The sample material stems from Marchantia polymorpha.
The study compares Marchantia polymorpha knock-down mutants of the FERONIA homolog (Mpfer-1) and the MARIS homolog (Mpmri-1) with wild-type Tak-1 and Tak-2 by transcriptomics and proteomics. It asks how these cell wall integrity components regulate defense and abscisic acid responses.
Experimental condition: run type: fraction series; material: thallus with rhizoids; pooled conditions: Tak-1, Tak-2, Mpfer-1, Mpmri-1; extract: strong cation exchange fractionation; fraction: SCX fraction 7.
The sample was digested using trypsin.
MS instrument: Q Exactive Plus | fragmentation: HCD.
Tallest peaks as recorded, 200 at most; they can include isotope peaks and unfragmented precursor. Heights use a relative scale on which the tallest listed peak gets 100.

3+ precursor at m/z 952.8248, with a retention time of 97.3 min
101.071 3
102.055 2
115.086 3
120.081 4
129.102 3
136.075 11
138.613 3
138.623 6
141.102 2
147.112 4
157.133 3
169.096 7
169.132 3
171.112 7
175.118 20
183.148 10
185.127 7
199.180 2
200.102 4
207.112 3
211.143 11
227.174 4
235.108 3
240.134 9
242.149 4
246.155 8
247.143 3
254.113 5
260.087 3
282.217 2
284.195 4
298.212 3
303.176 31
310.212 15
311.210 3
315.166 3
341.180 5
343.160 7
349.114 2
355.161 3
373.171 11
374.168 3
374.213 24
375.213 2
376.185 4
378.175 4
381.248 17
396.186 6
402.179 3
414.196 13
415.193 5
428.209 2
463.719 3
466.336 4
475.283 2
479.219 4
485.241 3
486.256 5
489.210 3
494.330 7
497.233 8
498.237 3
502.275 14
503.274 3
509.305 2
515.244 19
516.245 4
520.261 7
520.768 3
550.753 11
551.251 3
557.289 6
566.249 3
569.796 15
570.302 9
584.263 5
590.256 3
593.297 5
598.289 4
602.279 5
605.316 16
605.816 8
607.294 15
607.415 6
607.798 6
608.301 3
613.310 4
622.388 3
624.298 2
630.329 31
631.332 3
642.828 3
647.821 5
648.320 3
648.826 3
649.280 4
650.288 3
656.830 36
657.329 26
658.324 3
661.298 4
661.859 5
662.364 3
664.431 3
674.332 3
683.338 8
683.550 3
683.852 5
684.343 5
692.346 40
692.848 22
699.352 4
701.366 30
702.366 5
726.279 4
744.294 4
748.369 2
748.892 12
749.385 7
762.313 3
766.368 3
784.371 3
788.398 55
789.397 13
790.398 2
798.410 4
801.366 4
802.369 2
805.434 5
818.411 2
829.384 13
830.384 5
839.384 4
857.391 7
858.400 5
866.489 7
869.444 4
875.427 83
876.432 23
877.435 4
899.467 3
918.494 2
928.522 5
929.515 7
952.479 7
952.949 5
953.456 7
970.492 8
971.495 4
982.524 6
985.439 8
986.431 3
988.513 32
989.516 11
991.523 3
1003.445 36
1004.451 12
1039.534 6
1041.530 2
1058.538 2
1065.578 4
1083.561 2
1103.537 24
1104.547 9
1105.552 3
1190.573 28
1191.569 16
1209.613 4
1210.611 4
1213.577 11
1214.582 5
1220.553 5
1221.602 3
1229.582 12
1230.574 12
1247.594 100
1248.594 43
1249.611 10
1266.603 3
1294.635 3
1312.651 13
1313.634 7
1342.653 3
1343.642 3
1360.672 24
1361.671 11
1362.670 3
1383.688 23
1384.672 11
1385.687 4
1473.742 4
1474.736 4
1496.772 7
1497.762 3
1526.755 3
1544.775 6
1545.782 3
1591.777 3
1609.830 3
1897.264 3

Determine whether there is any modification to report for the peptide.
Yes, carbamidomethylation on C8.

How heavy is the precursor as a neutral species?
The calculation (m/z − 1.00728) × 3 returns 2855.453 Da.

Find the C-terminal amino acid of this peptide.
Residue: arginine (R).

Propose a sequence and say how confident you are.
SSPAATSC(cam)IQPLVALLGSDLSSAQQAGAR
Posterior probability: 0.99
Next best: nothing close

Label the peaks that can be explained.
y_1 at 175.118, y_2 at 246.155, y_3 at 303.176, y_4 at 374.213, y_5 at 502.275, y_6 at 630.329, y_7 at 701.366, y_8 at 788.398, y_9 at 875.427, y_10 at 988.513, y_11 at 1103.537, y_12 at 1190.573, y_13 at 1247.594, y_13^2 at 624.298, y_14 at 1360.672, b_4 at 343.160, b_5 at 414.196, b_6 at 515.244, b_7 at 602.279, b_10 at 1003.445, b_12 at 1213.577, b_13 at 1312.651, b_14 at 1383.688, b_15 at 1496.772, y_5-NH3 at 485.241, y_13-H2O at 1229.582, y_13-NH3 at 1230.574, y_14-H2O at 1342.653, y_14-NH3 at 1343.642, y_19-H2O^2 at 918.494, y_20-H2O^2 at 982.524, b_3-H2O at 254.113, b_5-H2O at 396.186, b_6-H2O at 497.233, b_7-H2O at 584.263, b_8-H2O at 744.294, b_10-H2O at 985.439, b_13-H2O at 1294.635, a_4 at 315.166, internal PA-CO at 141.102, internal AL-CO at 157.133, internal PA at 169.096, internal VA at 171.112, internal PL-CO at 183.148, internal AL at 185.127, internal LL-CO at 199.180, internal AQ at 200.102, internal PL at 211.143, internal LL at 227.174, internal PAA at 240.134, internal IQ at 242.149, internal GSD at 260.087, internal LVA at 284.195, internal ALL at 298.212, internal PLV at 310.212, internal PAAT at 341.180, internal TSC(cam) at 349.114, internal LGSD at 373.171, internal SSAQ at 374.168, internal PLVA at 381.248, internal C(cam)IQ at 402.179, internal SAQQ at 415.193, internal PAATS at 428.209, internal SC(cam)IQ at 489.210, internal PLVAL at 494.330, internal PLVALL at 607.415, imm(Q) at 101.071, y_4 13C at 375.213, b_6-H2O 13C at 498.237, y_5 13C at 503.274, b_6 13C at 516.245, y_6 13C at 631.332, y_7 13C at 702.366, y_8 13C at 789.397, y_8 13C2 at 790.398, y_9 13C at 876.432, y_9 13C2 at 877.435, y_10 13C at 989.516, b_10 13C at 1004.451, y_11 13C at 1104.547, y_11 13C2 at 1105.552, y_12 13C at 1191.569, b_12 13C at 1214.582, y_13 13C at 1248.594, y_14 13C at 1361.671, y_14 13C2 at 1362.670

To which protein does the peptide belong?
C2 domain-containing protein (AXG93_1921s1210, A0A176WMR2), residues 1545 to 1573; it is shared, with other genes numbering 1.

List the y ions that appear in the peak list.
y1, y2, y3, y4, y5, y6, y7, y8, y9, y10, y11, y12, y13 and y14.